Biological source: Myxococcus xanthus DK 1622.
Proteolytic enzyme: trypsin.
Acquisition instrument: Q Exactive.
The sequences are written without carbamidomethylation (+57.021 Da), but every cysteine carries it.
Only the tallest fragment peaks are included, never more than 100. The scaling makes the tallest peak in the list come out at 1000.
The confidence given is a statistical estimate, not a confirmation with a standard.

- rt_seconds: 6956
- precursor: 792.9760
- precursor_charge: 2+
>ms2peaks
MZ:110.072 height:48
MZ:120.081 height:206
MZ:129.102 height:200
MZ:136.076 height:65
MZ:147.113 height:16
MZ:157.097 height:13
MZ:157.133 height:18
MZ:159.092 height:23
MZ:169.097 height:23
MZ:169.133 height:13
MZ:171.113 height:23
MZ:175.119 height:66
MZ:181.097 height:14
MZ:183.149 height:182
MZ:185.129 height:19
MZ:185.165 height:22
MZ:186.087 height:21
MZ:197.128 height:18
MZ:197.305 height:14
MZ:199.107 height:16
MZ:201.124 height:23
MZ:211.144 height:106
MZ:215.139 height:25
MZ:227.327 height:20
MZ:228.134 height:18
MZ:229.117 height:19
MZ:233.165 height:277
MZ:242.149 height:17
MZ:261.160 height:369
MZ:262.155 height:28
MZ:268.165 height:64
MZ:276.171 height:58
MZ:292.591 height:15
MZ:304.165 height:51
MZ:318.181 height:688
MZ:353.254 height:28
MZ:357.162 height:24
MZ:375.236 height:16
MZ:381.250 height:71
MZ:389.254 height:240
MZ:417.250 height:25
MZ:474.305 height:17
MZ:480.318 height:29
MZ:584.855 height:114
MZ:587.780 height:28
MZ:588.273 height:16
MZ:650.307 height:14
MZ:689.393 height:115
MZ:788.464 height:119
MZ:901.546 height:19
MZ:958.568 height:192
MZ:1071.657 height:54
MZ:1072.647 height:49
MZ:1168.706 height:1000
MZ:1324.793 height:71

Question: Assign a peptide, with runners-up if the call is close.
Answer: LFGVPLGLVSQVISR
Estimated confidence: secure

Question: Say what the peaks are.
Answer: 1168.71 is y11 | 318.18 is b3 | 261.16 is b2 | 233.17 is a2 | 389.25 is a4 | 120.08 is imm. F | 129.10 is int. GV-CO | 958.57 is y9 | 183.15 is int. PL-CO | 788.46 is y7 | 689.39 is y6 | 584.86 is y11++ | 211.14 is int. PL | 1324.79 is y13 | 381.25 is int. PLGL | 175.12 is y1 | 268.17 is int. PLG | 1071.66 is y10 | 304.17 is int. FGV | 480.32 is int. PLGLV | 417.25 is b4 | 171.11 is int. LG | 201.12 is int. IS | 901.55 is y8 | 197.13 is int. VP | 228.13 is int. QV | 474.31 is y4 | 375.24 is y3 | 157.10 is int. GV | 169.13 is int. VP-CO

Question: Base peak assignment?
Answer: Ion y11 is the peak at m/z 1168.706: the last 11 residues (PLGLVSQVISR), charge 1+.

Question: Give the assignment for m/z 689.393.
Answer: m/z 689.393 is assigned as y6, that is, the last 6 residues (SQVISR), charge 1+.

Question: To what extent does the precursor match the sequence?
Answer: The calculated m/z comes out at 792.9772, for an error of -1.6 ppm.